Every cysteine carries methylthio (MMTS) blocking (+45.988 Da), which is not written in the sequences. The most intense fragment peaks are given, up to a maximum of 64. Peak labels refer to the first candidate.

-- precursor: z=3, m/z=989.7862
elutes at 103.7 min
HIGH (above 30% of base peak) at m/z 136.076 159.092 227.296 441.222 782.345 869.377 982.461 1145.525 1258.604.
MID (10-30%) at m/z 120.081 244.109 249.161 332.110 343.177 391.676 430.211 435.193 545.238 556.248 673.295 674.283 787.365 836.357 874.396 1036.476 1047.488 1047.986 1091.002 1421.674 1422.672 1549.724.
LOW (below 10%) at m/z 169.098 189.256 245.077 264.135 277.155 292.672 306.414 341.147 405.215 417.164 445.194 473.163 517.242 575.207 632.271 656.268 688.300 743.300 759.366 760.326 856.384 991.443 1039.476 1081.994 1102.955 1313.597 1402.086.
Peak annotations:
* 120.08 = imm. F
* 136.08 = imm. Y
* 159.09 = imm. W
* 244.11 = internal-GW
* 245.08 = internal-DE
* 249.16 = internal-YI-CO
* 277.16 = internal-YI
* 332.11 = internal-SDE
* 341.15 = internal-PEN
* 343.18 = b3
* 391.68 = y6 2+
* 405.22 = internal-QYI
* 430.21 = b4
* 435.19 = y7 2+
* 441.22 = y3
* 445.19 = internal-SDEI
* 517.24 = a5
* 545.24 = b5
* 556.25 = y4
* 656.27 = b6-H2O
* 673.30 = internal-PENGFQ
* 674.28 = b6
* 759.37 = a7
* 782.35 = y6
* 787.37 = b7
* 856.38 = b8-H2O
* 869.38 = y7
* 874.40 = b8
* 982.46 = y8
* 1047.49 = y17 2+
* 1047.99 = y17 2+ iso1
* 1081.99 = y18-H2O 2+
* 1091.00 = y18 2+
* 1145.53 = y9
* 1258.60 = y10
* 1421.67 = y11
* 1422.67 = y11 iso1
* 1549.72 = y12
Putative peptide: VGWSDEISPENGFQYIYLSPEDHER
P(correct): 99%
Molecular formula: C133H187N33O45
Theoretical neutral mass: 2966.3359 Da
Share of listed intensity explained: 80%

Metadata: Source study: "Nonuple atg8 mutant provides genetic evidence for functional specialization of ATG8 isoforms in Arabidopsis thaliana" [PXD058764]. The sample was obtained from Arabidopsis thaliana. Digest: trypsin. Recorded with HCD fragmentation (instrument: Orbitrap Exploris 480).